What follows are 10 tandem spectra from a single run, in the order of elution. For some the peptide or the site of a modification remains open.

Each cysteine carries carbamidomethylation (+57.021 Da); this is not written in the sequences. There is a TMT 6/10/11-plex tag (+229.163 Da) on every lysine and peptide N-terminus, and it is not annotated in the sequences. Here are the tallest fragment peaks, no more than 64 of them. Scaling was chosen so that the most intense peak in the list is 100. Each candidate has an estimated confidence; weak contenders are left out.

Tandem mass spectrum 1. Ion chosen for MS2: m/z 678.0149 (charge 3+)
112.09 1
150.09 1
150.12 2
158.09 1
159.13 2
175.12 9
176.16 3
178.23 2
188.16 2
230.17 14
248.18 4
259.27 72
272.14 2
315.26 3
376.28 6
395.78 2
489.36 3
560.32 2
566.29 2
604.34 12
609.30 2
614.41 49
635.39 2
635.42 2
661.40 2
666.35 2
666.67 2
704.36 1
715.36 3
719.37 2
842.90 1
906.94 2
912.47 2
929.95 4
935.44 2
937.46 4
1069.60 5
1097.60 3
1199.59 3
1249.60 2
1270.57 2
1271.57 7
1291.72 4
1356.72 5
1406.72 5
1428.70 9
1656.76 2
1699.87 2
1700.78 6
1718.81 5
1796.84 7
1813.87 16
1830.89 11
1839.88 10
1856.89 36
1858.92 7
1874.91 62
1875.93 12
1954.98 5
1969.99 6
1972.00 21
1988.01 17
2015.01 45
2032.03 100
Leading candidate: TSGKNESEDTLTNR and a sodium ion in place of a proton (+21.982 Da), position not fixed by the fragments
Reliability: tentative
Peak annotations: 112.09 [imm. R-NH3], 158.09 [y1-NH3], 175.12 [y1], 230.17 [whole tag], 272.14 [y2-NH3], 604.34 [y5], 719.37 [y6], 842.90 [y13-NH3++], 935.44 [y8], 1069.60 [a6], 1097.60 [b6], 1428.70 [b9], 2032.03 [prec]

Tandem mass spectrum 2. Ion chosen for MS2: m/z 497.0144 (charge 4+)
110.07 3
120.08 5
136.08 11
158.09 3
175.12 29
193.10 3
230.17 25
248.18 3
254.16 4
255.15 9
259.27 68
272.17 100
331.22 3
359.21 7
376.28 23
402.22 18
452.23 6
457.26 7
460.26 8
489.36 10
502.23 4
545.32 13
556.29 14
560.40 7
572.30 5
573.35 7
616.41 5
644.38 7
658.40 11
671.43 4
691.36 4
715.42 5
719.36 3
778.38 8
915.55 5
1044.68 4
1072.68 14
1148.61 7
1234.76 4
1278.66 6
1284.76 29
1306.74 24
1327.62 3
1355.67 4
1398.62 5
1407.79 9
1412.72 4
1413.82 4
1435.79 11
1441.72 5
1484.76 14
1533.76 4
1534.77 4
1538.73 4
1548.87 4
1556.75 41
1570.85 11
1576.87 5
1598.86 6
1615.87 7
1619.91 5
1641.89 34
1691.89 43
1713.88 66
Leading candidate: ETLAAKPDEYDPR with a sodium ion in place of a proton (+21.982 Da) (unlocalised)
Reliability: fairly confident
Source protein: Probable fructose-bisphosphate aldolase (fbaA, P13243) | Location: 246-258
Peak annotations: 136.08 [imm. Y], 158.09 [y1-NH3], 175.12 [y1], 230.17 [whole tag], 254.16 [y2-H2O], 255.15 [y2-NH3], 272.17 [y2], 331.22 [a1], 359.21 [b1], 460.26 [b2], 573.35 [b3], 644.38 [b4], 715.42 [b5], 1044.68 [a6], 1072.68 [b6], 1284.76 [b8], 1407.79 [a9], 1435.79 [b9], 1570.85 [a10], 1598.86 [b10], 1713.88 [b11]

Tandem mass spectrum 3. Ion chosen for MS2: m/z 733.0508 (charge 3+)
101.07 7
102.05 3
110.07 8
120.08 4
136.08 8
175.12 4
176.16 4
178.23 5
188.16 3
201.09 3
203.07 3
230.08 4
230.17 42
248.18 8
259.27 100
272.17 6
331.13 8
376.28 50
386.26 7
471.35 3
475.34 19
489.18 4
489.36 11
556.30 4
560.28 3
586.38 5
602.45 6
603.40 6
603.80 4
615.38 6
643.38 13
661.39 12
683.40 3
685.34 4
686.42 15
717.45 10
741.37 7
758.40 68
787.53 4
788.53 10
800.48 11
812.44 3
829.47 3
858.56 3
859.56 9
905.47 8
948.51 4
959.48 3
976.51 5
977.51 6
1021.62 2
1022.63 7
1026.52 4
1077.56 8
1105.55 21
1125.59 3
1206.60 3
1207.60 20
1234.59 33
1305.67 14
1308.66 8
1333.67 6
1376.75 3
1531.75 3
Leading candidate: RQEN[Deamidated]FAEEVM[Oxidation]NQVK
Reliability: confident
Modifications: deamidation on N4 and oxidation on M10 | Formula: C88[13C]8H155N23[15N]2O31S | Theoretical neutral mass: 2196.1251 Da | Source protein: Elongation factor Ts (tsf, P80700) | Location: 279-292
Peak annotations: 101.07 [imm. Q], 102.05 [imm. E], 120.08 [imm. F], 230.17 [whole tag], 376.28 [y1], 475.34 [y2], 586.38 [y3-NH3], 603.40 [y3], 615.38 [a3], 643.38 [b3], 717.45 [y4], 741.37 [b4-NH3], 758.40 [b4], 800.48 [y5-CH4SO], 905.47 [b5], 948.51 [a6], 959.48 [b6-NH3], 976.51 [b6], 977.51 [b6 isotope], 1105.55 [b7], 1206.60 [a8], 1234.59 [b8], 1305.67 [a9], 1333.67 [b9]

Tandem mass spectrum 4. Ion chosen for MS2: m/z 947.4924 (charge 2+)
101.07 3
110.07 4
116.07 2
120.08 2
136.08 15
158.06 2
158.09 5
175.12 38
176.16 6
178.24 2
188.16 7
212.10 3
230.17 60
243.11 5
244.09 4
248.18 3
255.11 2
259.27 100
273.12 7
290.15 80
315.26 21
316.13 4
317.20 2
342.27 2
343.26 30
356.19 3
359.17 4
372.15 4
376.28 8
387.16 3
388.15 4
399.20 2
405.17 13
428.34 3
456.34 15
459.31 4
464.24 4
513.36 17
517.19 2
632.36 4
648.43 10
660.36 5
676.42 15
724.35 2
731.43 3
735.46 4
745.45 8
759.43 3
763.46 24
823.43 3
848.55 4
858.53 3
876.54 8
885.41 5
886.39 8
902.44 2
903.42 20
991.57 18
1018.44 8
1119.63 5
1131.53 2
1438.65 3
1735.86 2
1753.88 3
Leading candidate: LLGYSIN[Deamidated]QQIEN[Deamidated]DR
Reliability: confident
Modifications: deamidation on N7 and deamidation on N12 | Formula: C79[13C]4H133N20[15N]O29 | Theoretical neutral mass: 1892.9683 Da | Source protein: Global transcriptional regulator CodY (codY, P39779) | Location: 48-61
Peak annotations: 101.07 [imm. Q], 136.08 [imm. Y], 158.09 [y1-NH3], 175.12 [y1], 230.17 [whole tag], 244.09 [int N[Deamidated]Q], 273.12 [y2-NH3], 290.15 [y2], 315.26 [a1], 343.26 [b1], 372.15 [int N[Deamidated]QQ], 387.16 [y3-H2O], 388.15 [y3-NH3], 405.17 [y3], 428.34 [a2], 456.34 [b2], 513.36 [b3], 517.19 [y4-NH3], 648.43 [a4], 676.42 [b4], 735.46 [a5], 745.45 [b5-H2O], 763.46 [b5], 848.55 [a6], 858.53 [b6-H2O], 876.54 [b6], 885.41 [y7-H2O], 886.39 [y7-NH3], 903.42 [y7], 991.57 [b7], 1018.44 [y8], 1119.63 [b8], 1131.53 [y9], 1438.65 [y12]

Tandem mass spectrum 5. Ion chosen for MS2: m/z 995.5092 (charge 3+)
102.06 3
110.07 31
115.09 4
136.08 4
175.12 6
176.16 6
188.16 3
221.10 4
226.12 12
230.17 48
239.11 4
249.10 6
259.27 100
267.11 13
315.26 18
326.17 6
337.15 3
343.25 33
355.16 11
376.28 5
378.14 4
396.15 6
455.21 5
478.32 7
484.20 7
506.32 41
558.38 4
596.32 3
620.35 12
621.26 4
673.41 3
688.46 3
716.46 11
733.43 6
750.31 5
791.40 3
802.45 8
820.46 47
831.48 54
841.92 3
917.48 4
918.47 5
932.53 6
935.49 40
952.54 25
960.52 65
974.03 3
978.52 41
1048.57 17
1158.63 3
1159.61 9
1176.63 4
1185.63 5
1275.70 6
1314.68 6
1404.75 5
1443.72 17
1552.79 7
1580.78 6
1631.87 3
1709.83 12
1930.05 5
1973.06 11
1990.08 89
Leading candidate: IYPLDEPQEEHEVQLN[Deamidated]SLKED
Reliability: confident
Modifications: deamidation on N16 | Formula: C126[13C]8H208N28[15N]2O46 | Theoretical neutral mass: 2983.5068 Da | Source protein: Small, acid-soluble spore protein H (sspH, O31552) | Location: 39-59
Peak annotations: 102.06 [imm. E], 110.07 [imm. H], 136.08 [imm. Y], 226.12 [int PQ], 230.17 [whole tag], 239.11 [int EH-CO], 249.10 [int EH-H2O], 267.11 [int EH], 315.26 [a1], 326.17 [int PLD], 337.15 [int EPQ-H2O], 343.25 [b1], 355.16 [int EPQ], 378.14 [int EEH-H2O], 396.15 [int EEH], 455.21 [int PLDE], 478.32 [a2], 484.20 [int EPQE], 506.32 [b2], 558.38 [int SLK], 620.35 [y3], 621.26 [int PQEEH], 673.41 [int N[Deamidated]SLK], 688.46 [a4], 716.46 [b4], 733.43 [y4], 750.31 [int PQEEHE], 802.45 [y5-H2O], 820.46 [y5], 831.48 [b5], 917.48 [y6-H2O], 918.47 [y6-NH3], 932.53 [a6], 935.49 [y6], 960.52 [b6], 1048.57 [y7], 1158.63 [y8-H2O], 1159.61 [y8-NH3], 1176.63 [y8], 1185.63 [b8], 1275.70 [y9], 1314.68 [b9], 1404.75 [y10], 1443.72 [b10], 1552.79 [a11], 1580.78 [b11], 1709.83 [b12]

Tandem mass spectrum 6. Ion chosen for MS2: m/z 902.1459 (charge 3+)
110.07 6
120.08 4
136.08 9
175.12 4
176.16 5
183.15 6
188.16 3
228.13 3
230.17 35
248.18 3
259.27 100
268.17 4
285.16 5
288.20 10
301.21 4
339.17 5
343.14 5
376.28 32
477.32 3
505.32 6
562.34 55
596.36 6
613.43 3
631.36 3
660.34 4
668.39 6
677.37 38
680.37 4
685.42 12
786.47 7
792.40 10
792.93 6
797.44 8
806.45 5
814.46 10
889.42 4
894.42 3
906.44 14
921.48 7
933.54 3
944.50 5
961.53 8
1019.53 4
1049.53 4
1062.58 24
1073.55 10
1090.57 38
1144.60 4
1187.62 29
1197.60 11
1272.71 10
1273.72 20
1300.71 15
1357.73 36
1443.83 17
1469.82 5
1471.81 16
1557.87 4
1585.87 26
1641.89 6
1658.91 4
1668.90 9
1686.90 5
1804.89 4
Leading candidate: AIRDEFEPIGLNTLNN[Deamidated]N[Deamidated]GEK
Reliability: confident
Modifications: deamidation on N16 and deamidation on N17 | Formula: C112[13C]8H192N28[15N]2O40 | Theoretical neutral mass: 2703.4121 Da | Source protein: Protein hit (hit, O07513) | Location: 74-93
Peak annotations: 120.08 [imm. F], 228.13 [int LN], 230.17 [whole tag], 268.17 [int PIG], 285.16 [int GLN], 301.21 [b1], 376.28 [y1], 505.32 [y2], 562.34 [y3], 660.34 [y4-NH3], 668.39 [b4-NH3], 677.37 [y4], 685.42 [b4], 786.47 [a5], 792.40 [y5], 792.93 [b12++], 797.44 [b5-NH3], 814.46 [b5], 889.42 [y6-NH3], 906.44 [y6], 933.54 [a6], 944.50 [b6-NH3], 961.53 [b6], 1019.53 [y7], 1062.58 [a7], 1073.55 [b7-NH3], 1090.57 [b7], 1187.62 [b8], 1272.71 [a9], 1300.71 [b9], 1357.73 [b10]

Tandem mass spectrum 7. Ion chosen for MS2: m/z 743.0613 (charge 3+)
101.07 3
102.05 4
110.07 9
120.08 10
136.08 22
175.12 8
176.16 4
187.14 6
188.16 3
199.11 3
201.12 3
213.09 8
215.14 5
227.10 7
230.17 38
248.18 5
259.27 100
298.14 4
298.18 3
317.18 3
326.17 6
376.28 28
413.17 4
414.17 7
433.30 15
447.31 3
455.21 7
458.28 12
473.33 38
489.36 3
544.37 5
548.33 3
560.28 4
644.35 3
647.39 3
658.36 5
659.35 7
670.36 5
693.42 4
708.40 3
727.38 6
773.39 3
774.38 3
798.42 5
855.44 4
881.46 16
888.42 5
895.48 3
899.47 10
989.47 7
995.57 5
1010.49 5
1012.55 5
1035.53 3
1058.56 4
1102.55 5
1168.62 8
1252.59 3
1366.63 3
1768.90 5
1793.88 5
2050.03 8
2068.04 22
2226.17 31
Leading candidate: DLPDGATIILTN[Deamidated]NVAEQGR
Reliability: tentative
Could also be: DLPDGATIILTNN[Deamidated]VAEQGR [tentative]
Source protein: Methionine-binding lipoprotein MetQ (metQ, O32167) | Location: 126-144
Peak annotations (first sequence): 101.07 [imm. Q], 102.05 [imm. E], 175.12 [y1], 230.17 [whole tag], 458.28 [b2], 560.28 [y5], 659.35 [y6], 670.36 [b4], 727.38 [b5], 773.39 [y7], 798.42 [b6], 881.46 [b7-H2O], 888.42 [y8], 899.47 [b7], 989.47 [y9], 1012.55 [b8], 1102.55 [y10]

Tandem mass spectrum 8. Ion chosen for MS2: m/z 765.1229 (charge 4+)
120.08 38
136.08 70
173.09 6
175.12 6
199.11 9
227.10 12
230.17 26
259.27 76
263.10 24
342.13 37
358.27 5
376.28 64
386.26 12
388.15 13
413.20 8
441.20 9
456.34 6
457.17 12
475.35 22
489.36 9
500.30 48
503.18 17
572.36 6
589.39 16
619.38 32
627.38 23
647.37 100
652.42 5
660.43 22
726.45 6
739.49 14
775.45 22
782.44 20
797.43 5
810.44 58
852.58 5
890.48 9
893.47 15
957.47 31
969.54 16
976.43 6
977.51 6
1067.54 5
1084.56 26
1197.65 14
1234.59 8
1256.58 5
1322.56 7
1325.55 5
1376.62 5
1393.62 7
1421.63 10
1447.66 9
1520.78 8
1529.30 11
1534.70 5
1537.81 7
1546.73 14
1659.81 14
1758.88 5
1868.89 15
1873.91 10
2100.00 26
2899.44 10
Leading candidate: GVNFYM[Oxidation]PEDVLVADDFSNDANVK with an aluminium ion in place of three protons (+23.958 Da); the site is not settled
Reliability: fairly confident
Source protein: Phosphoglycerate kinase (pgk, P40924) | Location: 257-279
Peak annotations: 120.08 [imm. F], 136.08 [imm. Y], 230.17 [whole tag], 263.10 [int DF], 358.27 [a2], 376.28 [y1], 386.26 [b2], 475.35 [y2], 500.30 [b3], 572.36 [y3-NH3], 589.39 [y3], 619.38 [a4], 647.37 [b4], 660.43 [y4], 775.45 [y5], 782.44 [a5], 810.44 [b5], 893.47 [b6-CH4SO], 957.47 [b6], 1322.56 [b9], 1393.62 [a10], 1421.63 [b10], 1534.70 [b11]

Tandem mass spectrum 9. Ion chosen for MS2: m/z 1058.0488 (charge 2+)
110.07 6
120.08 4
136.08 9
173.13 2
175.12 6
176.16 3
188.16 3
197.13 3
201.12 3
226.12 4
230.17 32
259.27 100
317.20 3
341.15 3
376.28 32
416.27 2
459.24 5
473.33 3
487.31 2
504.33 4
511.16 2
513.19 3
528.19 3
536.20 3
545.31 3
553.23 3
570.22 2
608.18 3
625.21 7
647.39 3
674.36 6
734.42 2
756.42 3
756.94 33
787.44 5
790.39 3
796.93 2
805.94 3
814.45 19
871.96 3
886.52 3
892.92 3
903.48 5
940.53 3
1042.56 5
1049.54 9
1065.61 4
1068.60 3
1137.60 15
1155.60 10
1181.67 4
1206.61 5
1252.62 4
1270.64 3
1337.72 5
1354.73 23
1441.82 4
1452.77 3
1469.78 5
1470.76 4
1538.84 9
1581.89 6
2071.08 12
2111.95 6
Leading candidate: SVEELVADLN[Deamidated]SVPENIR as its M+1 isotope
Reliability: tentative
Peak annotations: 175.12 [y1], 230.17 [whole tag], 317.20 [b1], 416.27 [b2], 545.31 [b3], 674.36 [b4], 787.44 [b5], 814.45 [y7], 1042.56 [y9]

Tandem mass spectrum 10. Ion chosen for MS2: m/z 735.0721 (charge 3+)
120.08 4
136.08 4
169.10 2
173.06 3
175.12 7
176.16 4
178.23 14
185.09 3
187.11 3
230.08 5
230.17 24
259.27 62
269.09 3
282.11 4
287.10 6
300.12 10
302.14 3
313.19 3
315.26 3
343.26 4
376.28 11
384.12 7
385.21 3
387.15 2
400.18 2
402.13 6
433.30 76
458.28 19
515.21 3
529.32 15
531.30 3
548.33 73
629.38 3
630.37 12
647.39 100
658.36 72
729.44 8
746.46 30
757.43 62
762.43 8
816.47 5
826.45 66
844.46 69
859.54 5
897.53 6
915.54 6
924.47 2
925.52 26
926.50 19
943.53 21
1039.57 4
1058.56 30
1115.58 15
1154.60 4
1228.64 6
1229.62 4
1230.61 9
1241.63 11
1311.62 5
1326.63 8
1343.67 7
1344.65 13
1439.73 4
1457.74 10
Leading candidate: LDAEVSVDGNNLVVN[Deamidated]GK as its M+1 isotope
Reliability: tentative
Could also be: LDAEVSVDGNN[Deamidated]LVVN[Deamidated]GK [doubtful]; LDAEVSVDGN[Deamidated]NLVVN[Deamidated]GK [doubtful]
Source protein: Glyceraldehyde-3-phosphate dehydrogenase 1 (gapA, P09124) | Location: 54-70
Peak annotations (first sequence): 169.10 [int VS-H2O], 173.06 [int DG], 187.11 [int VS], 230.17 [whole tag], 287.10 [int DGN], 302.14 [int SVD], 315.26 [a1], 343.26 [b1], 376.28 [y1], 433.30 [y2], 458.28 [b2], 529.32 [b3], 531.30 [y3-NH3], 548.33 [y3], 629.38 [y4-H2O], 630.37 [y4-NH3], 647.39 [y4], 658.36 [b4], 729.44 [y5-NH3], 746.46 [y5], 757.43 [b5], 816.47 [a6], 826.45 [b6-H2O], 844.46 [b6], 859.54 [y6], 915.54 [a7], 925.52 [b7-H2O], 943.53 [b7], 1058.56 [b8], 1115.58 [b9], 1229.62 [b10], 1326.63 [b11-NH3], 1343.67 [b11], 1439.73 [b12-NH3]

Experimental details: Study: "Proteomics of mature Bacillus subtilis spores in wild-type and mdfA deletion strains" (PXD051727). This sample is of Bacillus subtilis PY79 origin. The sample was digested using trypsin. Instrument = Orbitrap Fusion.